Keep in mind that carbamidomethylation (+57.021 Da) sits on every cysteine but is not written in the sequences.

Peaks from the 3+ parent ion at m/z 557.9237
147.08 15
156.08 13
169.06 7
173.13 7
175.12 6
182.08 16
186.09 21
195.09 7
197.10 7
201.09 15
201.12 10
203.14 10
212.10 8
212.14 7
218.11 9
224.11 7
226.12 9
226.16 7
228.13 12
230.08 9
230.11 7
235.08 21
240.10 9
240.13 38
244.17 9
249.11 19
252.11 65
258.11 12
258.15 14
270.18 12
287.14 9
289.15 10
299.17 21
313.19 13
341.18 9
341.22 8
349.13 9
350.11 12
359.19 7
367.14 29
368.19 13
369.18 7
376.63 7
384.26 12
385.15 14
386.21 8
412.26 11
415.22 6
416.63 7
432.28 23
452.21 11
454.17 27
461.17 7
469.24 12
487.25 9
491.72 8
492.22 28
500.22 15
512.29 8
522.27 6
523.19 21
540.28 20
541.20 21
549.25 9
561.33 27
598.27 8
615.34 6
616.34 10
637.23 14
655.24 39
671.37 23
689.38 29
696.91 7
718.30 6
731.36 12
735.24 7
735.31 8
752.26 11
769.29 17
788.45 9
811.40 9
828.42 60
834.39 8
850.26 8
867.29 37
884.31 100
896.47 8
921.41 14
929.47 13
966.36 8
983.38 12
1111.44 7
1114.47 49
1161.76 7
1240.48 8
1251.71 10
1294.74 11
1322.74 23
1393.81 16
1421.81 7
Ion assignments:
  203.14 y2
  432.28 y4
  561.33 y5
  689.38 y6
  788.45 y7
  252.11 b2
  367.14 b3
  454.17 b4
  541.20 b5
  655.24 b6
  769.29 b7
  385.15 b7^2+
  884.31 b8
  983.38 b9
  1111.44 b10
  1240.48 b11
  735.31 b13^2+
  671.37 y6-H2O
  235.08 b2-NH3
  349.13 b3-H2O
  350.11 b3-NH3
  523.19 b5-H2O
  637.23 b6-H2O
  752.26 b7-NH3
  376.63 b7-NH3^2+
  867.29 b8-NH3
  966.36 b9-NH3
  224.11 a2
  228.13 int. VQ
  230.08 int. ND
  230.11 int. QE-CO
  240.10 int. QE-H2O
  240.13 int. EK-H2O
  258.11 int. QE
  258.15 int. EK
  341.18 int. EKT-H2O
  359.19 int. EKT
  368.19 int. QEK-H2O
  386.21 int. QEK
  487.25 int. QEKT
Top candidate: NHDSSNNDVQEKTAL
Estimated probability: 0.99
Formula: C66H106N22O29 | Calculated mass: 1670.7496 Da | Explained intensity: 51% | Backbone bonds with an ion: 11 of 14 | Protein: J domain-containing protein (dnj-7, P91189) | Residues: 122-136 | Species: Caenorhabditis elegans | Order taken from the database: N1-H2, K12-T13, A14-L15

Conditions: This one is from Caenorhabditis elegans. The sample: strain: syp-4::ha(ie29); gfp::cosa-1(meIs8); genotype: HA-tagged SYP-4, GFP-tagged COSA-1; material: meiotic nuclei from germline; time: young adult (48 hours after L1); medium: peptone-enriched nematode growth medium with E. coli OP50; treatment: bait: anti-HA antibody (SYP-4::HA); extract: anti-HA immunoprecipitation, in-gel digestion. Cleaved with chymotrypsin.